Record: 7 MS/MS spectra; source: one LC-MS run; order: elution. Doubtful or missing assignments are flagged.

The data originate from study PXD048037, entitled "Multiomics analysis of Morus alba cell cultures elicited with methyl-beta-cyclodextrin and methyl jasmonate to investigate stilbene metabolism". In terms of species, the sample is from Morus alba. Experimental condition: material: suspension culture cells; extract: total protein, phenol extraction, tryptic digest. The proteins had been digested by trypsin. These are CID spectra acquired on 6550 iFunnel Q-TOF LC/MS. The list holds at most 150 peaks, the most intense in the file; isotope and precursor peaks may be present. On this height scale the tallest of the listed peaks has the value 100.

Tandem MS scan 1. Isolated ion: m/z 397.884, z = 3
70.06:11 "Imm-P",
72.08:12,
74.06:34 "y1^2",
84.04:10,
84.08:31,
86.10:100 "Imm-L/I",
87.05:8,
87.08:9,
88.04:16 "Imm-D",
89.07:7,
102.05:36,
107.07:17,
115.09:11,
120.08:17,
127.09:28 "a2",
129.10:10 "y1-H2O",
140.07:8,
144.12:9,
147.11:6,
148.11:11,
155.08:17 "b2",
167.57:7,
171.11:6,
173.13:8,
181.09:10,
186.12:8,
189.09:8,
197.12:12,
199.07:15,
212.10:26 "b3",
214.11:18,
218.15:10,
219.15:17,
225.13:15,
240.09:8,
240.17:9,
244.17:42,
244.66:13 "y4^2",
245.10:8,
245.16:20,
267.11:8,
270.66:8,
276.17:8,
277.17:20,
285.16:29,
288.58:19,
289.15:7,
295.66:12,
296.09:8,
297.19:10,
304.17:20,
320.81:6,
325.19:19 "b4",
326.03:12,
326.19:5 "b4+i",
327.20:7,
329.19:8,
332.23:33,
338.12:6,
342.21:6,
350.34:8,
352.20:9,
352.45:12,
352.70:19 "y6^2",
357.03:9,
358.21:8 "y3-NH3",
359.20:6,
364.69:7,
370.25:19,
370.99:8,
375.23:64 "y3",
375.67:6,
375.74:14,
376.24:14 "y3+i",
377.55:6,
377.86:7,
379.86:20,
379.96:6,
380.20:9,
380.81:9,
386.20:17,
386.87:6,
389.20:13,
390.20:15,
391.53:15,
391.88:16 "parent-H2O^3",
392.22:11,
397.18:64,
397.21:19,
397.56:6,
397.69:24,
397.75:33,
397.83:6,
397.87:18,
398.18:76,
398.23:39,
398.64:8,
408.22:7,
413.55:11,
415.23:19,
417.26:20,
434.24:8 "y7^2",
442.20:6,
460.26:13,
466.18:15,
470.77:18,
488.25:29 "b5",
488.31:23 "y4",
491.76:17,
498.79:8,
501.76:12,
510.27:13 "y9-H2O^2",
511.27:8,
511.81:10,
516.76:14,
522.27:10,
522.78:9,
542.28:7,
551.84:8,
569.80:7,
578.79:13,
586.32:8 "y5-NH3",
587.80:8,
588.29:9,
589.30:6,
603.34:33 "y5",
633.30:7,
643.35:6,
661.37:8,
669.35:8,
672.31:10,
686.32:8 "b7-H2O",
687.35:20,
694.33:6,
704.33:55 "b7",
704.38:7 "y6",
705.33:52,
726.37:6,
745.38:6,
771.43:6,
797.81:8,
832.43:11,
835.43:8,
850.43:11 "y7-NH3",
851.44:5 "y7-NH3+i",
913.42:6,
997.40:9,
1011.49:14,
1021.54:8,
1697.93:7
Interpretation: GPGLYTDIGK(carb)K - 0.50; else GPGLYTDIGKK(carb) - 0.40
The site of the modification is ambiguous.

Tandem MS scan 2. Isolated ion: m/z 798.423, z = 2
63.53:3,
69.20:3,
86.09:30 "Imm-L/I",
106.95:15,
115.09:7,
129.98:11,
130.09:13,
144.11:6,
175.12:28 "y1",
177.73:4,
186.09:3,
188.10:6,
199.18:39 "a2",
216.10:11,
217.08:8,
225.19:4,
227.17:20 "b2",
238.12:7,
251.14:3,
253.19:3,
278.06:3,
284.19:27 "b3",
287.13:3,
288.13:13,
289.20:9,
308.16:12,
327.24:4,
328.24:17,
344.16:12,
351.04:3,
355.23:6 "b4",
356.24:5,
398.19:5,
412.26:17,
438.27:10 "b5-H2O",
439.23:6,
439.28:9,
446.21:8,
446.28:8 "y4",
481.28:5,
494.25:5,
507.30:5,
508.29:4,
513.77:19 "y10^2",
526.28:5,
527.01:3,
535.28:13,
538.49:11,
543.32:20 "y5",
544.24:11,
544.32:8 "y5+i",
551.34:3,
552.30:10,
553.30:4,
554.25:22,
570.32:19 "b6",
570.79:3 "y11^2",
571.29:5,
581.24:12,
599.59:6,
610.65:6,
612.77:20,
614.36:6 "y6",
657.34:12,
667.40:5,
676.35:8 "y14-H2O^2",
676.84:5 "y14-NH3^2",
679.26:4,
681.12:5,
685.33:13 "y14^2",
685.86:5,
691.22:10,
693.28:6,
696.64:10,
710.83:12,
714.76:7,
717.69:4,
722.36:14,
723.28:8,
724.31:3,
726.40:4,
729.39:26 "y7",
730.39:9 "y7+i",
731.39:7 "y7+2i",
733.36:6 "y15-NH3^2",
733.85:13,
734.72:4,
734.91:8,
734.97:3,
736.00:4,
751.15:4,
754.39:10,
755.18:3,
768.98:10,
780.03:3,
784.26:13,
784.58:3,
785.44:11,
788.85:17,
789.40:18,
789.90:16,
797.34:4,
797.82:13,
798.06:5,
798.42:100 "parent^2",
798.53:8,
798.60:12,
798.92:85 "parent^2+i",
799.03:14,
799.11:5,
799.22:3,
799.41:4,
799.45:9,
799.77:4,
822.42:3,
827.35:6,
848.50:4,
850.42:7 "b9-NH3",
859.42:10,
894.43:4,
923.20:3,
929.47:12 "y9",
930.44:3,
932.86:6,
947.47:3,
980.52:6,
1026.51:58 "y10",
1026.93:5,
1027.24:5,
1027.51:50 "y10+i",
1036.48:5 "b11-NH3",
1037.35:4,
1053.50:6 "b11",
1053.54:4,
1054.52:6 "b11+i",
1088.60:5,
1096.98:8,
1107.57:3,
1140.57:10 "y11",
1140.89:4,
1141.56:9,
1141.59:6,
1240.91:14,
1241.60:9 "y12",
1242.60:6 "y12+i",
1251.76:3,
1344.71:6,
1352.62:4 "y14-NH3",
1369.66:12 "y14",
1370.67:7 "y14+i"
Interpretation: IIGATNPAES(fo)APGTIR - 0.90
Elemental formula: C68H114N20O24 | Calculated monoisotopic mass: 1594.8315 Da

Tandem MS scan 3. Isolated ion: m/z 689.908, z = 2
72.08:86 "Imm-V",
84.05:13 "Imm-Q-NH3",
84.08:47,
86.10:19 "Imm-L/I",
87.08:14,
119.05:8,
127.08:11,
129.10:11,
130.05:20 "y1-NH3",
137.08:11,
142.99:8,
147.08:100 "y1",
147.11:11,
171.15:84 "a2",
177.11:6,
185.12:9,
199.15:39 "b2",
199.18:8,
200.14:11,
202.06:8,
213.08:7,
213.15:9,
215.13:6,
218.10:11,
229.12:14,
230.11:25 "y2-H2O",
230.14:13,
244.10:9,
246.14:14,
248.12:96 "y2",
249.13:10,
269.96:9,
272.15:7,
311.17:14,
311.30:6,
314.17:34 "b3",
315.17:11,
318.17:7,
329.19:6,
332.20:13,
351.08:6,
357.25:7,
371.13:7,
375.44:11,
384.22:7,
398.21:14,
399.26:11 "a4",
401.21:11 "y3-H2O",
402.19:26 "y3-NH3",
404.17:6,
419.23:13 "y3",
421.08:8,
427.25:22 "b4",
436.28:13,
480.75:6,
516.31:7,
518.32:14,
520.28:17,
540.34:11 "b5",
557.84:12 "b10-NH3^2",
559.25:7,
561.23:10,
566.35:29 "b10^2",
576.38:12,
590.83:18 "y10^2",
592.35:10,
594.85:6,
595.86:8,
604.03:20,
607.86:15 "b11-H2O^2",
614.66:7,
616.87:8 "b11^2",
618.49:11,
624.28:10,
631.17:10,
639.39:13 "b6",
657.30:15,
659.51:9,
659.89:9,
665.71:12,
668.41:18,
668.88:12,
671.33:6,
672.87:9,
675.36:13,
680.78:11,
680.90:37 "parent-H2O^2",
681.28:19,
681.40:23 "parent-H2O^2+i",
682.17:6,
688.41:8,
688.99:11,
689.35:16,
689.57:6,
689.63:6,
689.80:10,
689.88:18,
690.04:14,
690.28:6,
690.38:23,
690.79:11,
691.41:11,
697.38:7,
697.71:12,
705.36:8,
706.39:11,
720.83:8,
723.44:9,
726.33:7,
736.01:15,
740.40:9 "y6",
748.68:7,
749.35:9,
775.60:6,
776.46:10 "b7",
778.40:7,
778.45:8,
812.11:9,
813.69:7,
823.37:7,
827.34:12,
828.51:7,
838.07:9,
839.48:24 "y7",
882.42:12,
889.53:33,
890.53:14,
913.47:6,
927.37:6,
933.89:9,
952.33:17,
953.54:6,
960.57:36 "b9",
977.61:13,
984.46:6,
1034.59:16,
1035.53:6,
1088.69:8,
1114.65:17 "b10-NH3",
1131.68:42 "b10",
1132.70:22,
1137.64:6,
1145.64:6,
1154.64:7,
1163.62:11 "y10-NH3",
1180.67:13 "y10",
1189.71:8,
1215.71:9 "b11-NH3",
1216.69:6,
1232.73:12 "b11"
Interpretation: VVDLIVHIAK(carb)TQ - 0.90
Elemental formula: C62H107N17O18 | Calculated monoisotopic mass: 1377.7980 Da

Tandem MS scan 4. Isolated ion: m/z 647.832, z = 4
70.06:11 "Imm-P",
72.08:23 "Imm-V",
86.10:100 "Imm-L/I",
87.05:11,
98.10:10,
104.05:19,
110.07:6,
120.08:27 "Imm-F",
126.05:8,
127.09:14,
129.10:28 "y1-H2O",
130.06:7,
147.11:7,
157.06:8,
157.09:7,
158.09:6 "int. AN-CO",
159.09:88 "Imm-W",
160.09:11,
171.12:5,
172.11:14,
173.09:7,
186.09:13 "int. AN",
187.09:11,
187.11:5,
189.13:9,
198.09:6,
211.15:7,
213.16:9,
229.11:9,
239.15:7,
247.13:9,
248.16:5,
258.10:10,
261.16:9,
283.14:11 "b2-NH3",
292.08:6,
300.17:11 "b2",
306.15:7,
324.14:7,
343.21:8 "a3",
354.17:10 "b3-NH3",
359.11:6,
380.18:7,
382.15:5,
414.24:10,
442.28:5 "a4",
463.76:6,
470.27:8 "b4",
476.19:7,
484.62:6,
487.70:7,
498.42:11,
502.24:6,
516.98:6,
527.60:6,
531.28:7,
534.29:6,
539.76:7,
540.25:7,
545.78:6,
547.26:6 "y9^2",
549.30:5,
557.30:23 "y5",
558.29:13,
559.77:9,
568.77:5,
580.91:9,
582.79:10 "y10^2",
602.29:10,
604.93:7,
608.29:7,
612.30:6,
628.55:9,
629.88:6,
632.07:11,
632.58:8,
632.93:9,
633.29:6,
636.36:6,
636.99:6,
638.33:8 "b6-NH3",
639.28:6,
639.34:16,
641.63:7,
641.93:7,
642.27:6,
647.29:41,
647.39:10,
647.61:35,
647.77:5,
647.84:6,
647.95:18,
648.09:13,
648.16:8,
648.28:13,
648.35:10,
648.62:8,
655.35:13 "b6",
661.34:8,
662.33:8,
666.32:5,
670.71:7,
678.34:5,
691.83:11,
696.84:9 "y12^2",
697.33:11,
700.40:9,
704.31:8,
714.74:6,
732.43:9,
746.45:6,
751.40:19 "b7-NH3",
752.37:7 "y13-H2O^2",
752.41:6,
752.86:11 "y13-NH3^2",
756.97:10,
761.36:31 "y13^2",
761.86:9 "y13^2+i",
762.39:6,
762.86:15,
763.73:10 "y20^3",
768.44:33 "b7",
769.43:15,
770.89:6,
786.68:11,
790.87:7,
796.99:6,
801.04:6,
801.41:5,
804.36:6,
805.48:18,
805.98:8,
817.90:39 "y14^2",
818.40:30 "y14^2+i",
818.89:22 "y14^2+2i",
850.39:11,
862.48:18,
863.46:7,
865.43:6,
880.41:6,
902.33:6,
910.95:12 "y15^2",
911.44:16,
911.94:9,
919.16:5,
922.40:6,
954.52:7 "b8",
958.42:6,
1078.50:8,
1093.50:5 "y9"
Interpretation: K(carb)QAVANLWIEVEAHHFDPNAQK - 0.75; else (carb)-KQAVANLWIEVEAHHFDPNAQK - 0.15
The site of the modification is ambiguous.

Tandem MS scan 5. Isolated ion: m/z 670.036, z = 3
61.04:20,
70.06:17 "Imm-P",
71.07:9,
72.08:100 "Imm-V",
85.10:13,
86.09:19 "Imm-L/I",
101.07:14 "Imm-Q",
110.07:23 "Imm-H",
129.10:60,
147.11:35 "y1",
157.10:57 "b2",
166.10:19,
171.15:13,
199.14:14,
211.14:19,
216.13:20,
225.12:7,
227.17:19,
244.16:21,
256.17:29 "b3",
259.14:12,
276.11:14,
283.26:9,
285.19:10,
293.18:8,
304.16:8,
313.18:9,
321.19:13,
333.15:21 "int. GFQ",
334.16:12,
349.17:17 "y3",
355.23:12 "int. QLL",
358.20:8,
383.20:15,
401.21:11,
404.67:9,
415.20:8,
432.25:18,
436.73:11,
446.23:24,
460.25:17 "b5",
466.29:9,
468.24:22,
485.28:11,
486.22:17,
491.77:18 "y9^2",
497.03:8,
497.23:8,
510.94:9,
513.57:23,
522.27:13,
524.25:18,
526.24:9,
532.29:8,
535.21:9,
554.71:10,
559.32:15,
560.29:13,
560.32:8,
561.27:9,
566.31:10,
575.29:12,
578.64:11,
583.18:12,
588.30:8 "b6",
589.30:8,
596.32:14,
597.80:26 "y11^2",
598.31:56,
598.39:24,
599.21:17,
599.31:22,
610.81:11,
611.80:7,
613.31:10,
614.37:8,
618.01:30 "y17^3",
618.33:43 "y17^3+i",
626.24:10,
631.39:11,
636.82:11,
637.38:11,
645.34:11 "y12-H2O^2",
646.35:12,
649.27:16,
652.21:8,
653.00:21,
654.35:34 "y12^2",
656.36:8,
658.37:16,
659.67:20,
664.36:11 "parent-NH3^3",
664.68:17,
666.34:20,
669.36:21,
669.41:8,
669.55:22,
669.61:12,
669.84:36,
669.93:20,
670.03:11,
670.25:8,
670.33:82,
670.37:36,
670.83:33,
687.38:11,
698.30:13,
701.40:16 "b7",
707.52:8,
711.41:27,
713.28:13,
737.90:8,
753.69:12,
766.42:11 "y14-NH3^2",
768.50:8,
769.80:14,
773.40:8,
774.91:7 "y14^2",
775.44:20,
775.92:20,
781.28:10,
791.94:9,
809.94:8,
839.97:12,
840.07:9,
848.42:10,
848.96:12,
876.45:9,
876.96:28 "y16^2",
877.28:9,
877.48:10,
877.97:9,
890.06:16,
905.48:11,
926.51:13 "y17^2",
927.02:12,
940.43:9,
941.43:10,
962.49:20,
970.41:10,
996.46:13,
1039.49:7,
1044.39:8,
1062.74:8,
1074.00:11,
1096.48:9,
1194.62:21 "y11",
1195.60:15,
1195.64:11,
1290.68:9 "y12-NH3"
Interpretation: GVVGFQLLPN(deam)GNIVLHDSK - 0.65

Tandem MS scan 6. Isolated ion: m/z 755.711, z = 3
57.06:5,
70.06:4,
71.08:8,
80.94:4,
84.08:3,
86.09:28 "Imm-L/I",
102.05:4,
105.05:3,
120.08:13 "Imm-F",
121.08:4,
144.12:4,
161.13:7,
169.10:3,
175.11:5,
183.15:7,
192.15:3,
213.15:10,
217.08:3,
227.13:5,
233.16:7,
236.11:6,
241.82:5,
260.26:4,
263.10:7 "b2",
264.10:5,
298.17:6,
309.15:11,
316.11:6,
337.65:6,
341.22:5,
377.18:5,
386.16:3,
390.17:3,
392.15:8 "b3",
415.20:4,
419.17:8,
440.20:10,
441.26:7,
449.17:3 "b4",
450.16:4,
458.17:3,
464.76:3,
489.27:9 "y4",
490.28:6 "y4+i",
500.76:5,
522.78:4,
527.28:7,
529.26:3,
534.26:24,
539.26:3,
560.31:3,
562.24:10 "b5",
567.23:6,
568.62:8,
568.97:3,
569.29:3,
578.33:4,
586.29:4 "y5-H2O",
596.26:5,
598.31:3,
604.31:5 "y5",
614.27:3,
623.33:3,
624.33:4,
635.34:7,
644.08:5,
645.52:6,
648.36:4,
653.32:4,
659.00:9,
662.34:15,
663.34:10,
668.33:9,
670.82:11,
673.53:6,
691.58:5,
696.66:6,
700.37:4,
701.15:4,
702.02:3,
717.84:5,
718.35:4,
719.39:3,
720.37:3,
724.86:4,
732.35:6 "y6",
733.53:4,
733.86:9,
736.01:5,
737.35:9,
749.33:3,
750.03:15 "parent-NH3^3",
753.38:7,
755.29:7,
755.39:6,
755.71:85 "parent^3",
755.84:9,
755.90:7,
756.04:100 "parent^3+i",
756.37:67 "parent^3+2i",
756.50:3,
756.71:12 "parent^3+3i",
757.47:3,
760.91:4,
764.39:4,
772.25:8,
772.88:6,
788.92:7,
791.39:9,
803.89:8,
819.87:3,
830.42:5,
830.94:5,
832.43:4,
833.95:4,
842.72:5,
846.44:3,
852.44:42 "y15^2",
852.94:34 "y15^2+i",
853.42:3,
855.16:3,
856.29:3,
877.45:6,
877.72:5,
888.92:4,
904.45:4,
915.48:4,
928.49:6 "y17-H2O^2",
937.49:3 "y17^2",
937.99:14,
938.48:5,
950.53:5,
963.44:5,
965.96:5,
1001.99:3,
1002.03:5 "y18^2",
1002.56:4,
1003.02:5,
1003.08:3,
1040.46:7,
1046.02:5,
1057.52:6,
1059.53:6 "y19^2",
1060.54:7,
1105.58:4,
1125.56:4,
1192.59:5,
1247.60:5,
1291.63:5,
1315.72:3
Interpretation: FDEGLPPILTALEVQDNSIR and a potassium ion in place of a proton (+37.956 Da), position not fixed by the fragments - 0.40

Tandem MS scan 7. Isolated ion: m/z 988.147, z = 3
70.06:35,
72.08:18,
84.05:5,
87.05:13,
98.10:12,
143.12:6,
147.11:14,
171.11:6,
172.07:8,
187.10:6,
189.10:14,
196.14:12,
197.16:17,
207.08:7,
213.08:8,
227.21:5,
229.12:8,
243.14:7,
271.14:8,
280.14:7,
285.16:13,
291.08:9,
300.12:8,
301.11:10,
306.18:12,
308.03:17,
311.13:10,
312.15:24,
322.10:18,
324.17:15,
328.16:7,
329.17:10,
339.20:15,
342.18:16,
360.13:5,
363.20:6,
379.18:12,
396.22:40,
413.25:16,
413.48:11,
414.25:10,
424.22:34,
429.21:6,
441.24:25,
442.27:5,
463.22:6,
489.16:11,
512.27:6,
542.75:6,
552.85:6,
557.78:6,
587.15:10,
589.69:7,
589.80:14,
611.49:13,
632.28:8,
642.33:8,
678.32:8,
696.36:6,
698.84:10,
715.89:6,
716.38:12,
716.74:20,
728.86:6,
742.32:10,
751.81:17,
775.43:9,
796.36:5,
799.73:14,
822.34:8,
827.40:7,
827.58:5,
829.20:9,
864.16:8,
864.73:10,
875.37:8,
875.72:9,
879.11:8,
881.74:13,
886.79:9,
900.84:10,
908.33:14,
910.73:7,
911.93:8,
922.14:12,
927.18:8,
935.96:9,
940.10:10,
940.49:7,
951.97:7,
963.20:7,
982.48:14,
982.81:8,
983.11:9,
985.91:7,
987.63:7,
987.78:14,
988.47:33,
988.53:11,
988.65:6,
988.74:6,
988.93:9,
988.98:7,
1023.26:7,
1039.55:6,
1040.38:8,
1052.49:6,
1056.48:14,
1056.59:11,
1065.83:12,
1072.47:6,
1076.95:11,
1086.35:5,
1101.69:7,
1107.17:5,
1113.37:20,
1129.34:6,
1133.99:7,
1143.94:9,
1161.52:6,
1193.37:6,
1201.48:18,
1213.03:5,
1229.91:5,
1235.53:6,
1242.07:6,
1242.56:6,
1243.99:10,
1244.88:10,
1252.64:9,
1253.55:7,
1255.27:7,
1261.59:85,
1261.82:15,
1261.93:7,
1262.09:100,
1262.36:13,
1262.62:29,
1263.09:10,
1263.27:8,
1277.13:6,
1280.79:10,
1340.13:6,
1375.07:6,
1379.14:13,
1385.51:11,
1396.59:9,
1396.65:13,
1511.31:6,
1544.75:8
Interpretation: not identified